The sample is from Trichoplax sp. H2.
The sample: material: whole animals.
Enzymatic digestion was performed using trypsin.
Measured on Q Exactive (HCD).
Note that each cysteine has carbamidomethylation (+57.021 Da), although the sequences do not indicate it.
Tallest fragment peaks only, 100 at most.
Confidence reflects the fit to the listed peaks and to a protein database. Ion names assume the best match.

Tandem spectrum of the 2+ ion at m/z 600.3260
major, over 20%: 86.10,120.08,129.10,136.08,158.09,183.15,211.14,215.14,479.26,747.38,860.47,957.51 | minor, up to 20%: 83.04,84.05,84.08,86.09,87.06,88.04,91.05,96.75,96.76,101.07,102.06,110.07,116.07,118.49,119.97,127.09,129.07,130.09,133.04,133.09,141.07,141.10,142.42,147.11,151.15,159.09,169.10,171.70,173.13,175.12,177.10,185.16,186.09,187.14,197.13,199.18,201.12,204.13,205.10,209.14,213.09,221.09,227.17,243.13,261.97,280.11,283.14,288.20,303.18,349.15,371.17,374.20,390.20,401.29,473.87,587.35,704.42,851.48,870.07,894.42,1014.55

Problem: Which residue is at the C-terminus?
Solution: R = arginine.

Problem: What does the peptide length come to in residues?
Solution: The peptide is 10 residues long.

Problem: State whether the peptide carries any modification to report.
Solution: No, none to report.

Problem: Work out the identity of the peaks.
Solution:
84.05	immonium E-18
86.10	immonium L/I
102.06	a1
133.04	immonium C(cam)
158.09	y1-17
175.12	y1
183.15	int IP-28
199.18	int II-28
211.14	int IP
215.14	a2
227.17	int II
243.13	b2
288.20	y2
371.17	int PLC
401.29	y3
479.26	y8(2+)
587.35	y5
747.38	y6
860.47	y7
957.51	y8

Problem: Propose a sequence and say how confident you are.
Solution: EIPLCGEIIR [0.99]

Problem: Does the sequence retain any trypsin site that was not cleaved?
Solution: None present.

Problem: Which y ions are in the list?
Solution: y1, y2, y3, y5, y6, y7 and y8.